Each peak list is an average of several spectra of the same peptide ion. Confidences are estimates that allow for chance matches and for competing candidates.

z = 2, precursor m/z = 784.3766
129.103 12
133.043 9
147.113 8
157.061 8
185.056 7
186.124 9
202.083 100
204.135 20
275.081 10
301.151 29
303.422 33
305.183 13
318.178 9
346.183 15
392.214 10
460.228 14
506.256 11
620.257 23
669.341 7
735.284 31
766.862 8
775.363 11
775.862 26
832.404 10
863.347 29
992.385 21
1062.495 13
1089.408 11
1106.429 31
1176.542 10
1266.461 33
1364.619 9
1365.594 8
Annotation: 147.113 (y1 +K); 204.135 (y2 +G); 305.183 (y3 +T); 392.214 (y4 +S); 506.256 (y5 +N); 669.341 (b6); 832.404 (b7 +Y); 1062.495 (b9 +TE); 1176.542 (b10 +N); 1364.619 (b12 +ST); 129.103 (y1-H2O); 186.124 (y2-H2O); 775.862 (precursor-NH3²⁺)
Proposed peptides:
- ARANQQYTENSTGK 0.99
Mods: none; Explained intensity: 26%; Cleavages seen: 7 of 13

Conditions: Species sampled: Escherichia coli. The technique used to fragment the peptides was HCD.